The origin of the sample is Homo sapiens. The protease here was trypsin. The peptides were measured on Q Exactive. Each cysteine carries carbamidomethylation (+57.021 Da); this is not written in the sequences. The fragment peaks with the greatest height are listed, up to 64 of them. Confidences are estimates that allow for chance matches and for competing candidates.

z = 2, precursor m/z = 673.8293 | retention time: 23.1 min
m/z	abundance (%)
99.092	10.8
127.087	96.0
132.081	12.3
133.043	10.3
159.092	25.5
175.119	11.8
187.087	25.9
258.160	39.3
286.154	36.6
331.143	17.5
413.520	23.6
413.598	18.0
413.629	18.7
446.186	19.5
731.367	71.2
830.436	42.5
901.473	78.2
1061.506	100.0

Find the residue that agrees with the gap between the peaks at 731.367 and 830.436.
The gap is 99.069, which matches valine (V), residue mass 99.068.

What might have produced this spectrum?
VWCAVGEQELR
Chance of being right: 0.99
Close rivals: none close

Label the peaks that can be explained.
175.12 is y1, 731.37 is y6, 830.44 is y7, 901.47 is y8, 1061.51 is y9, 286.15 is b2, 446.19 is b3, 258.16 is a2, 331.14 is CAV internal, 133.04 is immonium C(cam), 159.09 is immonium W

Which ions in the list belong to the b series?
b2 and b3.

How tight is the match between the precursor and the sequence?
Error -0.6 ppm vs. calculated m/z 673.8297.

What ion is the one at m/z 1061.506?
For m/z 1061.506, the assignment is y9: the last 9 residues (CAVGEQELR), charge 1+.